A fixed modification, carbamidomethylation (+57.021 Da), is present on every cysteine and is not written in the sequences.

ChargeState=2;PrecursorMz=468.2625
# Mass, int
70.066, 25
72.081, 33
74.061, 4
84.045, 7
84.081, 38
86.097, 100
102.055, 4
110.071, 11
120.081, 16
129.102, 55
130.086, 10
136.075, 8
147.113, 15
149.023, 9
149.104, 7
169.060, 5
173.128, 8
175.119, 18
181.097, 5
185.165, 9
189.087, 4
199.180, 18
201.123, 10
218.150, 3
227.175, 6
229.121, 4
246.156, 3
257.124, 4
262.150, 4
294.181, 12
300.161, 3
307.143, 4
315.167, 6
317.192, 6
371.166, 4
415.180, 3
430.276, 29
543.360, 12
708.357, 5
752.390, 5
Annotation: {"72.081": "imm V", "84.081": "imm K-NH3", "86.097": "imm L/I", "120.081": "imm F", "129.102": "y1-H2O", "130.086": "y1-NH3", "147.113": "y1", "294.181": "y2", "415.180": "internal-DLAD", "708.357": "y6"}
Candidates: {"VKDLADFK": 0.90}
PTMs: none
Matched intensity: 54%
Bonds covered: 3 of 7

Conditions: Species sampled: Schistosoma mansoni. Protease used: trypsin.